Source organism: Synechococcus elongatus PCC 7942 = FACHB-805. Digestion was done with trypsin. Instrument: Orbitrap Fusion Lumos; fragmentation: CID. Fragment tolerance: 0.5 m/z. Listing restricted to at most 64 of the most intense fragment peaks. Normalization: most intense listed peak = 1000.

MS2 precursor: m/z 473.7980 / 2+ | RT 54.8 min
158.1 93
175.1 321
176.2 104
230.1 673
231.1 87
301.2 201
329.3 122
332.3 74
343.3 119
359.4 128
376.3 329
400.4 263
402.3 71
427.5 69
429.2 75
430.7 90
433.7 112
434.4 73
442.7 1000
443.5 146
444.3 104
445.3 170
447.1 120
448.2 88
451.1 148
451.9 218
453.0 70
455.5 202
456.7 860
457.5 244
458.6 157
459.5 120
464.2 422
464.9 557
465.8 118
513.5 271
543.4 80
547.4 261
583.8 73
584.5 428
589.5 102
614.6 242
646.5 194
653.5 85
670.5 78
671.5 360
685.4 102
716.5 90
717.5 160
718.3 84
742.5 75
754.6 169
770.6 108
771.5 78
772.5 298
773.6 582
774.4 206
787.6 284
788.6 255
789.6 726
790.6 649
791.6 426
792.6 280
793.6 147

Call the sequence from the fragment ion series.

The uncharged mass of the precursor at m/z 473.7980 (2+) is 945.581 Da.

y ions in order from the C-terminus, measured from water plus a proton (19.018):
y1 175.1: +156.1 = R
y 434.4: +259.3 = possibly C(+57.02) + V, or M + Q (order not shown)
y 547.4: +113.0 = L/I
y 646.5: +99.1 = V
From the last y ion to the whole peptide (MH+): 300.1 = A with the terminal +229.16

b ladder as read from the N-terminus, with a proton (1.007) as the base:
b1 301.2: +300.2 = A with the terminal +229.16
b2 400.4: +99.2 = V
b3 513.5: +113.1 = L/I
b4 584.5: +71.0 = A
b5 671.5: +87.0 = S
b6 772.5: +101.0 = T
Remaining mass between the last b ion and MH+ - H2O: 156.1 = R

The matched peptide reads [+229.1629]-AVIASTR and has a calculated mass of 945.581 Da. The steps do not tell L from I, so the letters chosen there are not shown by the ladders.

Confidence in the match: confident, 99%
Peaks accounted for: precursor-H2O++ = 464.9, b4 = 584.5, b5 = 671.5, y1 = 175.1, b6 = 772.5, b3 = 513.5, b2 = 400.4, y5 = 547.4, b1 = 301.2, y6 = 646.5, b6-H2O = 754.6, b5-H2O = 653.5, y4 = 434.4